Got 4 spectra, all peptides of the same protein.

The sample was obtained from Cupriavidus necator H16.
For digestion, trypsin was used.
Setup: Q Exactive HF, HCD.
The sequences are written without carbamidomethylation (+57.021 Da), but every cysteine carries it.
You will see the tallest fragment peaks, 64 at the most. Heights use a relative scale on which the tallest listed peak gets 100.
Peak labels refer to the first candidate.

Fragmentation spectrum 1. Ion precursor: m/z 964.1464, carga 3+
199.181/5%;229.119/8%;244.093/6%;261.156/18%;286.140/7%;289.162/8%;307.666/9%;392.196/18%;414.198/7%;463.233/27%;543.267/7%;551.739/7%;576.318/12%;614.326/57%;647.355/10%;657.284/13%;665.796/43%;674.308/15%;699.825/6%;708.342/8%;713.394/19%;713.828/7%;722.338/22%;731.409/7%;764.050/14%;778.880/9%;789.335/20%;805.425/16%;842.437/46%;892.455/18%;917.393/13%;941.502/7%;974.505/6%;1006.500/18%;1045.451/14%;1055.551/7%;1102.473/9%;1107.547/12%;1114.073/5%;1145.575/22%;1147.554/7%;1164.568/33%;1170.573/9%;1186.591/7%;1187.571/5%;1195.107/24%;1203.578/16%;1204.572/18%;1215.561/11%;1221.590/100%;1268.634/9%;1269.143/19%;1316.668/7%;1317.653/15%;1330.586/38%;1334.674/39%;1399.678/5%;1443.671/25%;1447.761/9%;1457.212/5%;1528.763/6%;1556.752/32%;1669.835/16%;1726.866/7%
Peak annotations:
1221.590: y13
665.796: b11²⁺
1334.674: y14
1330.586: b11
1164.568: y12
1556.752: b13
463.233: y4
1443.671: b12
722.338: b12²⁺
789.335: b6
1204.572: y13-NH3
1006.500: y10
261.156: y2
392.196: y3
892.455: y9
1203.578: y13-H2O
1669.835: b14
805.425: y8
1317.653: y14-NH3
674.308: b5
1045.451: b8
657.284: b5-NH3
917.393: b7
1107.547: y11
576.318: y5
1215.561: b10
647.355: y6
1447.761: y15
1102.473: b9
778.880: b13²⁺
229.119: internal-LD
1316.668: y14-H2O
551.739: b9²⁺
713.828: b12-NH3²⁺
286.140: internal-GLD
414.198: internal-QGLD
1726.866: b15
543.267: b4
244.093: internal-DQ
1528.763: a13
1187.571: a10
Top hit: AREWMDQQGLDLLLGGTNSGTALAMNK (prob. 0.99)

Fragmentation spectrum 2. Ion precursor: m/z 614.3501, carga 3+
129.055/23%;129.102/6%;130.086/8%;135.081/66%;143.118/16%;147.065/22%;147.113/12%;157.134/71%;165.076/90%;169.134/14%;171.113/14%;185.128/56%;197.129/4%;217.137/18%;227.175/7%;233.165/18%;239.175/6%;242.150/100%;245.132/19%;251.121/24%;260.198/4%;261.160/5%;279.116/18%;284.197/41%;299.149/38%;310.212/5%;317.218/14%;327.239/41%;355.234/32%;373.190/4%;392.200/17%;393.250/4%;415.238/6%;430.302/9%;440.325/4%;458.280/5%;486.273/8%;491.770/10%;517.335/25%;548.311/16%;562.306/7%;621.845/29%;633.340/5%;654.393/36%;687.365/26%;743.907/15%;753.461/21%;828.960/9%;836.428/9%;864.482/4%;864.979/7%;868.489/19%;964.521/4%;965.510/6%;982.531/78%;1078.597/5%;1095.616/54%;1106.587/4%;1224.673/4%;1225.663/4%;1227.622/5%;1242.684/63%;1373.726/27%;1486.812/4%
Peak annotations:
242.150: b3
982.531: y9
157.134: a2
1242.684: y11
185.128: b2
1095.616: y10
284.197: internal-GLL
327.239: a4
654.393: y6
355.234: b4
621.845: y11²⁺
1373.726: y12
687.365: y12²⁺
517.335: y5
251.121: internal-MF-CO
753.461: y7
245.132: internal-LM
868.489: y8
279.116: internal-MF
233.165: internal-FI-CO
217.137: internal-LM-CO
392.200: internal-LMF
548.311: y10²⁺
143.118: internal-GL-CO
743.907: y13²⁺
171.113: internal-GL
317.218: y3
147.113: y1
491.770: y9²⁺
430.302: y4
828.960: y15²⁺
130.086: y1-NH3
864.979: y16²⁺+i
227.175: internal-LL
415.238: internal-GLLM
129.102: y1-H2O
965.510: y9-NH3
1078.597: y10-NH3
261.160: internal-FI
1225.663: y11-NH3
1486.812: y13
864.482: y16²⁺
260.198: y2
964.521: y9-H2O
1224.673: y11-H2O
Top hit: IAGLLMFINDVHSLGLK (prob. 0.99)

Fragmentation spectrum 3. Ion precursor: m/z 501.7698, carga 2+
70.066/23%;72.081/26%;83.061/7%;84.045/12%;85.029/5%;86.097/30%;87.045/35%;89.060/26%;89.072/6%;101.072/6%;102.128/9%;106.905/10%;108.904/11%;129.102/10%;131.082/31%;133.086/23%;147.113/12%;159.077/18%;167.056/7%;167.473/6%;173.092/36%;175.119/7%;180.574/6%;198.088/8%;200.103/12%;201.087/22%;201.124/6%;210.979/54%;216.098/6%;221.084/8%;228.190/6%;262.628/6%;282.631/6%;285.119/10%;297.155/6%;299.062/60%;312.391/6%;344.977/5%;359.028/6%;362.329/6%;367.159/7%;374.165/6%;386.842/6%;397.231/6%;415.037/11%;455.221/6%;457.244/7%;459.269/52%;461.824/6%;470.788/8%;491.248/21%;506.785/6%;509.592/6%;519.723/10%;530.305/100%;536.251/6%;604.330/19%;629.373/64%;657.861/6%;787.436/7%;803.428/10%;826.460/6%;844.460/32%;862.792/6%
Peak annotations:
530.305: y5
629.373: y6
459.269: y4
844.460: y9
131.082: a2
72.081: imm. V
159.077: b2
84.045: imm. Q-NH3
198.088: b3-H2O
457.244: y10-H2O²⁺
787.436: y8
175.119: y1
455.221: b6-H2O
826.460: y9-H2O
216.098: b3
101.072: imm. Q
374.165: b5
Top hit: ASGGTVAGQVR (prob. 0.99)

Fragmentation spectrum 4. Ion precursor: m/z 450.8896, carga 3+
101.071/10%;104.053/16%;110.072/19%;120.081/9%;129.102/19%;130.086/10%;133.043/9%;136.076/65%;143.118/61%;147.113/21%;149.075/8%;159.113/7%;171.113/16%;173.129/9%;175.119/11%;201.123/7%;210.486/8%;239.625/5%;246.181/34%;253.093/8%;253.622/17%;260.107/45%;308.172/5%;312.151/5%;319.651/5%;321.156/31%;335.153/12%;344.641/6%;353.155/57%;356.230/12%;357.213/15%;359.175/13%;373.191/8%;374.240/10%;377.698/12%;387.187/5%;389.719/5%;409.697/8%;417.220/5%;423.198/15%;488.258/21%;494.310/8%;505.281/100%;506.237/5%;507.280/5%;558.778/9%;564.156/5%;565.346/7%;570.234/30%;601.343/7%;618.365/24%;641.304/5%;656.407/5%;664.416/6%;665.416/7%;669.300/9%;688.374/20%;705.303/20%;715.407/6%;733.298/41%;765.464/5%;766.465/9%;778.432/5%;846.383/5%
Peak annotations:
505.281: y4
136.076: imm. Y
143.118: a2
260.107: internal-MQ
733.298: b6
246.181: y2
570.234: b5
618.365: y5
488.258: y4-NH3
147.113: y1
705.303: a6
110.072: imm. H
129.102: y1-H2O
104.053: imm. M
171.113: b2
423.198: b4
357.213: y3-NH3
359.175: internal-MQV
356.230: y3-H2O
130.086: y1-NH3
374.240: y3
101.071: imm. Q
669.300: b6-CH4SO
253.093: internal-HD
373.191: internal-LMQ
601.343: y5-NH3
308.172: b3
506.237: b5-CH4SO
846.383: b7
Top hit: GIHDM[+15.9949]YLMQVK (prob. 0.99)

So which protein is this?
ABC transporter substrate-binding protein (H16_A3660, Q0K5K4).

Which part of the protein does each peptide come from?
AREWMDQQGLDLLLGGTNSGTALAMNK (89-115), ASGGTVAGQVR (192-202), IAGLLMFINDVHSLGLK (252-268), GIHDMYLMQVK (355-365).

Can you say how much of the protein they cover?
66 of 402 residues covered (16%).